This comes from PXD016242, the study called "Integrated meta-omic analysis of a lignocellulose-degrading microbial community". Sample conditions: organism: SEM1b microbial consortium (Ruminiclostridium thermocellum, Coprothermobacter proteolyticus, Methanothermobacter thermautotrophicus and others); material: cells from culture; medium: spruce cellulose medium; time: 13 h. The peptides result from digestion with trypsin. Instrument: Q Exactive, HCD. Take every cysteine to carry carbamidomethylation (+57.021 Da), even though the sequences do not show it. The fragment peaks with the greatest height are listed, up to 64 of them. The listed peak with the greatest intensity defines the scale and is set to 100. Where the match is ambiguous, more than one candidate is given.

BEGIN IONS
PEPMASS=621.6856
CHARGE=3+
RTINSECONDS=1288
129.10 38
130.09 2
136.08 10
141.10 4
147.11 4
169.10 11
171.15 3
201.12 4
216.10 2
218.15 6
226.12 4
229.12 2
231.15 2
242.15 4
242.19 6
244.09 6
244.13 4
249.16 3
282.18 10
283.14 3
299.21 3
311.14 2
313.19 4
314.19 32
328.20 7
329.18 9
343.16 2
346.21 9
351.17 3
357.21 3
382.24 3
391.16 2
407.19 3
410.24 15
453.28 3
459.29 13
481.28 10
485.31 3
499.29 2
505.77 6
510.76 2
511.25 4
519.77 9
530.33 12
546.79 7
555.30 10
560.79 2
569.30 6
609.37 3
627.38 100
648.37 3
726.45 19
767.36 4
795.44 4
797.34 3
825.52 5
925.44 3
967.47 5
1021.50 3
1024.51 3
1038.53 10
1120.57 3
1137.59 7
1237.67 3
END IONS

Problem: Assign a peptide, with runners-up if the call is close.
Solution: LKDKYFNEVVPALQAK
Est. probability: 99%

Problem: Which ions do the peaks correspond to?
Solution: {"627.38": "y6", "129.10": "y1-H2O", "314.19": "y6++", "726.45": "y7", "410.24": "PALQ internal", "459.29": "y4", "530.33": "y5", "169.10": "PA internal", "136.08": "imm Y", "481.28": "PALQA internal", "1038.53": "b8", "282.18": "PAL internal", "346.21": "y3", "329.18": "y3-NH3", "519.77": "b8++", "1137.59": "b9", "328.20": "y3-H2O", "242.19": "b2", "244.09": "NE internal", "218.15": "y2", "569.30": "b9++", "825.52": "y8", "141.10": "PA-CO internal", "313.19": "ALQ internal", "242.15": "LQ internal", "147.11": "y1", "201.12": "y2-NH3", "795.44": "b6", "244.13": "KD internal", "511.25": "b8-NH3++", "283.14": "YF-CO internal", "1021.50": "b8-NH3", "1120.57": "b9-NH3", "485.31": "b4", "648.37": "b5", "407.19": "DKY internal", "357.21": "b3", "510.76": "b8-H2O++", "130.09": "y1-NH3", "391.16": "FNE internal", "343.16": "NEV internal", "216.10": "NE-CO internal", "229.12": "EV internal", "560.79": "b9-NH3++", "311.14": "YF internal"}

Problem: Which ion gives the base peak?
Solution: That peak, m/z 627.38, is y6: the last 6 residues (PALQAK), charge 1+.

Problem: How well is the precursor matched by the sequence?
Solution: The m/z calculates to 621.6840, so the error is +2.6 ppm.

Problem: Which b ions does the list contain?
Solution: b2, b3, b4, b5, b6, b8 and b9.